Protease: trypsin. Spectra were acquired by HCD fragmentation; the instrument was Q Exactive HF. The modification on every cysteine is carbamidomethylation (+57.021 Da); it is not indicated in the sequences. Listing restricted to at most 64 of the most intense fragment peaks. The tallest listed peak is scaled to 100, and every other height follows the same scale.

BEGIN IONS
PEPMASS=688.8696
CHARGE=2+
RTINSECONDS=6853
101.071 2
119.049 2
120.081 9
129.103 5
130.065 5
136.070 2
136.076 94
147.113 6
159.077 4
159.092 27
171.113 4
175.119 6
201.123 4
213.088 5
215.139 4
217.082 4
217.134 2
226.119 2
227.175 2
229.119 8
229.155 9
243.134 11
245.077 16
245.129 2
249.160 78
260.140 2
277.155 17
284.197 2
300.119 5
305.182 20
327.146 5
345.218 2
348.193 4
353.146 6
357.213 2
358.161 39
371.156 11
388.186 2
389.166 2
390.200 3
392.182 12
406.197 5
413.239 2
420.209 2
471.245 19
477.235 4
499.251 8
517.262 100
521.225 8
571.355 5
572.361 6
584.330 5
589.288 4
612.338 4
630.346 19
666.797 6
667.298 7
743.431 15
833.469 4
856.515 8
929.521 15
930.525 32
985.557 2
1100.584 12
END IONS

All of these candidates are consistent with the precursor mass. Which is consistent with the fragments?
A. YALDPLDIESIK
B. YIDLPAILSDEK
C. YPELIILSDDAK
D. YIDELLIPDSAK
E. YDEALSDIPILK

D

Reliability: 99%
Matched peaks:
| m/z | ion |
|---|---|
| 129.10 | y1-18 |
| 136.08 | Imm-Y |
| 147.11 | y1 |
| 159.08 | int SA |
| 201.12 | y2-17 |
| 213.09 | int PD |
| 215.14 | int EL-28 |
| 217.08 | int DE-28 |
| 227.18 | int LL |
| 229.12 | int ID |
| 243.13 | int EL |
| 245.08 | int DE |
| 249.16 | a2 |
| 277.16 | b2 |
| 300.12 | int PDS |
| 305.18 | y3 |
| 358.16 | int IDE |
| 371.16 | int PDSA |
| 392.18 | b3 |
| 420.21 | y4 |
| 471.25 | int IDEL |
| 499.25 | y5-18 |
| 517.26 | y5 |
| 521.23 | b4 |
| 612.34 | y6-18 |
| 630.35 | y6 |
| 743.43 | y7 |
| 856.52 | y8 |
| 985.56 | y9 |
| 1100.58 | y10 |